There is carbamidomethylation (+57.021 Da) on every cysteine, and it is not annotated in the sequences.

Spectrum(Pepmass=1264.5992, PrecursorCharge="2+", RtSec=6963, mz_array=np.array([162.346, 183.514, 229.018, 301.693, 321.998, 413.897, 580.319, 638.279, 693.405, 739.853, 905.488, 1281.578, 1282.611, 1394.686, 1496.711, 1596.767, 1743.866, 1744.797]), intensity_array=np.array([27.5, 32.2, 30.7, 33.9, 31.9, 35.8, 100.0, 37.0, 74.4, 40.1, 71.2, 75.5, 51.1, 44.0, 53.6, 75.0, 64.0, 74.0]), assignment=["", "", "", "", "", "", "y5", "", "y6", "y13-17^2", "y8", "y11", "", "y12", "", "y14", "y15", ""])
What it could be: {"GTPSEAEIFTTLSCEPDIPNPPR": 0.90}
Mass error: -2.5 ppm | Bond coverage: 7 of 22

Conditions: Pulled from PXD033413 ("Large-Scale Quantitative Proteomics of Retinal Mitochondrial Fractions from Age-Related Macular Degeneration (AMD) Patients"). Source species: Homo sapiens. Experimental condition: material: retinal pigment epithelium, organelle-enriched fraction; clinical group: early AMD (Minnesota Grading System stage 2). Proteins were cut into peptides with trypsin. Mass spectrometer: Orbitrap Fusion Lumos.